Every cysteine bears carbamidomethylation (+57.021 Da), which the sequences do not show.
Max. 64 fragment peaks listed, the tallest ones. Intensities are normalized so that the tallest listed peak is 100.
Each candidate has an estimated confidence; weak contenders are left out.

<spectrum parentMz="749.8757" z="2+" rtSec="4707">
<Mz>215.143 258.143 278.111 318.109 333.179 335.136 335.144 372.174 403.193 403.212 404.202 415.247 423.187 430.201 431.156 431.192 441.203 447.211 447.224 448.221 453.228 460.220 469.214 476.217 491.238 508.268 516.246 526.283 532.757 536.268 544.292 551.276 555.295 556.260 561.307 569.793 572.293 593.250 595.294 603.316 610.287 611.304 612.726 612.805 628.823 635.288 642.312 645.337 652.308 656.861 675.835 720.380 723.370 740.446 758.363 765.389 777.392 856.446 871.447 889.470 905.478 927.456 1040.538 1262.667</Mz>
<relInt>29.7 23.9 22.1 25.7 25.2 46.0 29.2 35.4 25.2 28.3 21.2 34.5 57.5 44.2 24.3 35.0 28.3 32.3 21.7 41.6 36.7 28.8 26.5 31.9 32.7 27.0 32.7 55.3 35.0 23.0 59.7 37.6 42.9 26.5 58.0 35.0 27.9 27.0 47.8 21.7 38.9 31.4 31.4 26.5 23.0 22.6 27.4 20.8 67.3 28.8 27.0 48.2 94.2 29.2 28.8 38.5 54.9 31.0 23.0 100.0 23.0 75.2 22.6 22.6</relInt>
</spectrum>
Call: ELESIGFIYNGIGS [99%]
Modifications: none
Chemical formula: C68H103N15O23
Precursor error: +1.1 ppm
Bond coverage: 7 of 13
Protein match: UDP-glucose 6-dehydrogenase (SAMN05444388_103348, A0A1M5L612)
Protein positions: 450-463
Residues whose order the peaks leave open: E1-E3, G6-F7, G11-S14
Interpreted peaks: 333.179: y4+, 447.224: y5+, 610.287: y6+, 723.370: y7+, 927.456: y9+, 1040.538: y10+, 372.174: b3+, 572.293: b5+, 889.470: b8+, 258.143: y3-H2O+, 430.201: y5-NH3+, 593.250: y6-NH3+, 441.203: b4-H2O+, 611.304: b6-H2O+, 758.363: b7-H2O+, 871.447: b8-H2O+, 215.143: a2+, 335.136: YNG internal, 448.221: IYNG internal

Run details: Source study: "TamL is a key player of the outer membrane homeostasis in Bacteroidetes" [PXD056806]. The biological material was derived from Flavobacterium johnsoniae. Conditions of this sample: medium: CYE medium. The digesting enzyme was trypsin. What were the spectra measured on? timsTOF Pro.